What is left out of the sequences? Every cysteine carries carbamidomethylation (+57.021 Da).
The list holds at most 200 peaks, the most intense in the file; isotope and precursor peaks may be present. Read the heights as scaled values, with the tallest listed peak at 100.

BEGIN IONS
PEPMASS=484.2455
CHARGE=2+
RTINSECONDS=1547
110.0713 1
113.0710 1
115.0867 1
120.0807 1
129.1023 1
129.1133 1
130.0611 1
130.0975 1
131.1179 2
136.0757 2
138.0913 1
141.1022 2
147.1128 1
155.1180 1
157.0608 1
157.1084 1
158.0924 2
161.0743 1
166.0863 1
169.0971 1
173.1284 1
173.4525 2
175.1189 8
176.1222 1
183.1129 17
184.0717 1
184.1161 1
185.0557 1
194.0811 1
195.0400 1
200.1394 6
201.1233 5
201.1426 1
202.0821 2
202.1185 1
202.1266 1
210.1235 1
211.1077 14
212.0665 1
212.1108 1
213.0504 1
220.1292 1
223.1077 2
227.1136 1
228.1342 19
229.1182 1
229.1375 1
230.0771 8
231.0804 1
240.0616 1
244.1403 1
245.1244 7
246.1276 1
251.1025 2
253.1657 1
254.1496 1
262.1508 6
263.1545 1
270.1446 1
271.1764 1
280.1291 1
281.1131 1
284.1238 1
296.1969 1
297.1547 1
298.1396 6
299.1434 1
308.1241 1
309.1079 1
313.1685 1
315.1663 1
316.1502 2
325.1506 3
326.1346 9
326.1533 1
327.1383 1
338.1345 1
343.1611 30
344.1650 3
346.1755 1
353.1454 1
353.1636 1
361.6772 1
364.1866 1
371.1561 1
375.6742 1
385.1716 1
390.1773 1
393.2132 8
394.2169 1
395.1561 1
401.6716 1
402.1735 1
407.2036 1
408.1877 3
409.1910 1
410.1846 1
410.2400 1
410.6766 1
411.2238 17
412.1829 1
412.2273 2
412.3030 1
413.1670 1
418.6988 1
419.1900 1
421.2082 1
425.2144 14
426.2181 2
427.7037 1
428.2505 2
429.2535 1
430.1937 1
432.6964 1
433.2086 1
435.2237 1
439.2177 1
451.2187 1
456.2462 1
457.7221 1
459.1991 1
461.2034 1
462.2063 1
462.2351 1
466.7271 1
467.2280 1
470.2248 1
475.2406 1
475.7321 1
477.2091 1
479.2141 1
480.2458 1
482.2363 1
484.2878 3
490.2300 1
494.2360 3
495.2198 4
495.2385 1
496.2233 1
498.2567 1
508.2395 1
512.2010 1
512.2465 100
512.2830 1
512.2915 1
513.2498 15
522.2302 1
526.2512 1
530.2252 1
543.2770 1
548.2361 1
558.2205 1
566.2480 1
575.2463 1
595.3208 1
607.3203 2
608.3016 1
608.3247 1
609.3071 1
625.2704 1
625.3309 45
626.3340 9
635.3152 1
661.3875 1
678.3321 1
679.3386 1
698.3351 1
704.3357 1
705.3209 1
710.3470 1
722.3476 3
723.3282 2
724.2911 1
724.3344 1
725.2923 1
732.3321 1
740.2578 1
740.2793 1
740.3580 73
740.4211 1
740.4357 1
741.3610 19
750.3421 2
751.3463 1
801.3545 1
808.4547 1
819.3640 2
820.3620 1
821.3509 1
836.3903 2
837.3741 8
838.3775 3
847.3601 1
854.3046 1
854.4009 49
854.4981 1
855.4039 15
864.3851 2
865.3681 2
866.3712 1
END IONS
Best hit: LNDISYSR - 99%
Chemical formula: C41H66N12O15 | Precursor error: -0.6 ppm | Explained intensity: 86% | Backbone bonds with an ion: 7 of 7
Annotation: [(175.1189, "y1"), (262.1508, "y2"), (425.2144, "y3"), (512.2465, "y4"), (625.3309, "y5"), (313.1685, "y5 2+"), (740.3580, "y6"), (854.4009, "y7"), (427.7037, "y7 2+"), (228.1342, "b2"), (343.1611, "b3"), (456.2462, "b4"), (543.2770, "b5"), (157.1084, "y1-H2O"), (158.0924, "y1-NH3"), (244.1403, "y2-H2O"), (245.1244, "y2-NH3"), (407.2036, "y3-H2O"), (408.1877, "y3-NH3"), (494.2360, "y4-H2O"), (495.2198, "y4-NH3"), (607.3203, "y5-H2O"), (608.3016, "y5-NH3"), (722.3476, "y6-H2O"), (723.3282, "y6-NH3"), (361.6772, "y6-H2O 2+"), (836.3903, "y7-H2O"), (837.3741, "y7-NH3"), (418.6988, "y7-H2O 2+"), (419.1900, "y7-NH3 2+"), (210.1235, "b2-H2O"), (211.1077, "b2-NH3"), (325.1506, "b3-H2O"), (326.1346, "b3-NH3"), (439.2177, "b4-NH3"), (526.2512, "b5-NH3"), (200.1394, "a2"), (315.1663, "a3"), (428.2505, "a4"), (475.2406, "precursor-H2O 2+"), (475.7321, "precursor-NH3 2+"), (173.1284, "IS-CO internal"), (183.1129, "IS-H2O internal"), (201.1233, "IS internal"), (202.0821, "ND-CO internal"), (223.1077, "SY-CO internal"), (229.1182, "DI internal"), (230.0771, "ND internal"), (251.1025, "SY internal"), (298.1396, "DIS-H2O internal"), (316.1502, "DIS internal"), (338.1345, "SYS internal"), (346.1755, "ISY-H2O internal"), (364.1866, "ISY internal"), (430.1937, "NDIS internal"), (451.2187, "ISYS internal"), (479.2141, "DISY internal"), (129.1133, "imm(R)"), (136.0757, "imm(Y)"), (176.1222, "y1 isotope"), (184.1161, "IS-H2O internal isotope"), (201.1426, "a2 isotope"), (212.1108, "b2-NH3 isotope"), (229.1375, "b2 isotope"), (231.0804, "ND internal isotope"), (246.1276, "y2-NH3 isotope"), (263.1545, "y2 isotope"), (299.1434, "DIS-H2O internal isotope"), (326.1533, "b3-H2O isotope"), (327.1383, "b3-NH3 isotope"), (344.1650, "b3 isotope"), (409.1910, "y3-NH3 isotope"), (426.2181, "y3 isotope"), (429.2535, "a4 isotope"), (495.2385, "y4-H2O isotope"), (496.2233, "y4-NH3 isotope"), (513.2498, "y4 isotope"), (608.3247, "y5-H2O isotope"), (609.3071, "y5-NH3 isotope"), (626.3340, "y5 isotope"), (724.3344, "y6-NH3 isotope"), (741.3610, "y6 isotope"), (838.3775, "y7-NH3 isotope"), (855.4039, "y7 isotope")]

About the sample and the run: The study covers Sulfurospirillum multivorans and Sulfurospirillum cavolei NBRC 109482. Experimental condition: material: cells; extract: crude extract, short SDS gel cleanup. The digestion used trypsin. Instrument: Orbitrap Fusion (fragmentation by HCD).